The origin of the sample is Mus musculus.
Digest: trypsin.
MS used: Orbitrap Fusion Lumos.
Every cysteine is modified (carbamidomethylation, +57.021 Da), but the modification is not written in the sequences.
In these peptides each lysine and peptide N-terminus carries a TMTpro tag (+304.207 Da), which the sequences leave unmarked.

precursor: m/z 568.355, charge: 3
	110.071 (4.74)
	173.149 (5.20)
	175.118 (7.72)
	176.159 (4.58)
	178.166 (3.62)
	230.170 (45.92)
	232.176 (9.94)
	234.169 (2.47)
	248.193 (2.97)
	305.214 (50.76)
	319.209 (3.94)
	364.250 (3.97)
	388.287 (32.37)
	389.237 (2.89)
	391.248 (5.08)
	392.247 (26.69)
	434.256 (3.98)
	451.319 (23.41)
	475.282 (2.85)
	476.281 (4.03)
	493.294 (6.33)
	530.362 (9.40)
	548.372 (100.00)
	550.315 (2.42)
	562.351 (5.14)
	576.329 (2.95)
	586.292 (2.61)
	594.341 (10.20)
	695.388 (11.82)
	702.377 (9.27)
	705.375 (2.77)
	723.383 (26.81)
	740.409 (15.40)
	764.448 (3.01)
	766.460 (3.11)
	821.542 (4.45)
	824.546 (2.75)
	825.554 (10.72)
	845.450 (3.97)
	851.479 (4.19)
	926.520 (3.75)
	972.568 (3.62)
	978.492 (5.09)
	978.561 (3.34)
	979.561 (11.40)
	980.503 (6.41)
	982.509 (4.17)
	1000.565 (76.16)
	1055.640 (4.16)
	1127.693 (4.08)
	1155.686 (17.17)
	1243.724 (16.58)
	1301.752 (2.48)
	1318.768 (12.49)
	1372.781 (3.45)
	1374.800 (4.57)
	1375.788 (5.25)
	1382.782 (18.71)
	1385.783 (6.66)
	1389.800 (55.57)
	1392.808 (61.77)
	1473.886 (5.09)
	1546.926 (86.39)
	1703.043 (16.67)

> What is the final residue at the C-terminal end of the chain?
Lysine [K].

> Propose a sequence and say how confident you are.
STTEKPK
Conf.: secure, 99%

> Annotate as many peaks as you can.
305.214 is intact tag; 364.250 is a1; 392.247 is b1; 451.319 is y1; 475.282 is b2-18; 493.294 is b2; 530.362 is y2-18; 548.372 is y2; 562.351 is precursor-18(3+); 576.329 is b3-18; 594.341 is b3; 695.388 is a4; 705.375 is b4-18; 723.383 is b4; 764.448 is internal-TTEK; 1127.693 is a5; 1155.686 is b5; 1703.043 is precursor

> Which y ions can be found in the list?
y1 and y2.

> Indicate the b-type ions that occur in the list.
b1, b2, b3, b4 and b5.